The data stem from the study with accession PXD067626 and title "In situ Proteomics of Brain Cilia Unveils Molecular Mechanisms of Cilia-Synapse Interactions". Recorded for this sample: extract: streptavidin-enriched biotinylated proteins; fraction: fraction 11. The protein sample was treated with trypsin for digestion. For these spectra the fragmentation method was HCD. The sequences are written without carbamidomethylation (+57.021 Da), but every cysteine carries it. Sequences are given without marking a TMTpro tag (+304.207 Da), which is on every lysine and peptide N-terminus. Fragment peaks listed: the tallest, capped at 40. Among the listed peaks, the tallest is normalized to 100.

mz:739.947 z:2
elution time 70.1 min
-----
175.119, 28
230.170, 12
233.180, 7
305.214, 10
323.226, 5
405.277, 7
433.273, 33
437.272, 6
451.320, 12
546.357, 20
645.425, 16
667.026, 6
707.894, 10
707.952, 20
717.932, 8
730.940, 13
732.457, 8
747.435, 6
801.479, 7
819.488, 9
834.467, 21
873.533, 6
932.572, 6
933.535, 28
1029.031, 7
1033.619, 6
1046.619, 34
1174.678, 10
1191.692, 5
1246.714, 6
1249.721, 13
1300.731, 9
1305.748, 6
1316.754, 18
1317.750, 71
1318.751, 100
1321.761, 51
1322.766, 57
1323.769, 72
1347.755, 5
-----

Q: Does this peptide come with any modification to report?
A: No.

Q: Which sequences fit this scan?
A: QIVSSITASLR (near certain, 99%)

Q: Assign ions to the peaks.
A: 175.12 = y1; 305.21 = tag ion; 405.28 = a1; 433.27 = b1; 546.36 = b2; 645.43 = b3; 730.94 = p-18(2+); 732.46 = b4; 747.44 = y7; 801.48 = b5-18; 819.49 = b5; 834.47 = y8; 932.57 = b6; 933.54 = y9; 1033.62 = b7; 1046.62 = y10; 1191.69 = b9

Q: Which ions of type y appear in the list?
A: y1, y7, y8, y9 and y10.

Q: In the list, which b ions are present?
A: b1, b2, b3, b4, b5, b6, b7 and b9.

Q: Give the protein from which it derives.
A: Tubulin alpha-1A chain (Tuba1a, P68369), residues 233 to 243 (other genes whose proteins hold it: 7).

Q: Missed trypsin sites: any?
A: The peptide contains none.